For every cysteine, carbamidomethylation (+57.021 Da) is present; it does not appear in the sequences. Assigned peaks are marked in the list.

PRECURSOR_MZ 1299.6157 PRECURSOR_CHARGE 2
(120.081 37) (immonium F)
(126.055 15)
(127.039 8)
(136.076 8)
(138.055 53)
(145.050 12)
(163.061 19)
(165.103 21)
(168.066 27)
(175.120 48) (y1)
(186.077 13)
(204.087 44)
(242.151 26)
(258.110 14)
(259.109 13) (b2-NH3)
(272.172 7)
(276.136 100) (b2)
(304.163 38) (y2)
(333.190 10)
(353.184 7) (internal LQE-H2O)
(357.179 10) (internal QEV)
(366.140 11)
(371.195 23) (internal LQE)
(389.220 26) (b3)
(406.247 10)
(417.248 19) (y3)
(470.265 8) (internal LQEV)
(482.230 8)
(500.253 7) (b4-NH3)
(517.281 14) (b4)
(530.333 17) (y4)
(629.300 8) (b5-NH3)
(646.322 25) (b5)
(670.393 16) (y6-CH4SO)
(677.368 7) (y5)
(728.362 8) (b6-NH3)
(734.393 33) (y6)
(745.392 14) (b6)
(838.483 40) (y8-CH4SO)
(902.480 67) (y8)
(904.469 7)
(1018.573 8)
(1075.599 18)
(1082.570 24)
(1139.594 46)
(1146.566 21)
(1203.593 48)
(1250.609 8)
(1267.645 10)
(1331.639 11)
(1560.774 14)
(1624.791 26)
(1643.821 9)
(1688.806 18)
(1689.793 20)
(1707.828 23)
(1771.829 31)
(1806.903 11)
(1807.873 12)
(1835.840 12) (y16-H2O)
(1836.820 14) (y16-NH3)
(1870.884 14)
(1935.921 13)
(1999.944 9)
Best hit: FQLQEVMMEFQGPMPAGM(+15.99)LIER [99%]
Mods: oxidation on M18 | Formula: C114H180N28O33S4 | Precursor error: +0.7 ppm | Backbone bonds with an ion: 12 of 21 | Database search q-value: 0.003 | Precursor neutral mass: 2597.217 Da

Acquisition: The sample material stems from Homo sapiens. Sample conditions: material: integrin adhesion complexes from keratinocytes; time: 72 h culture; extract: DTBP-crosslinked integrin adhesion complex isolation, in-gel trypsin digestion. The enzyme used for digestion was trypsin. The mass spectrometer used for acquisition was Q Exactive HF.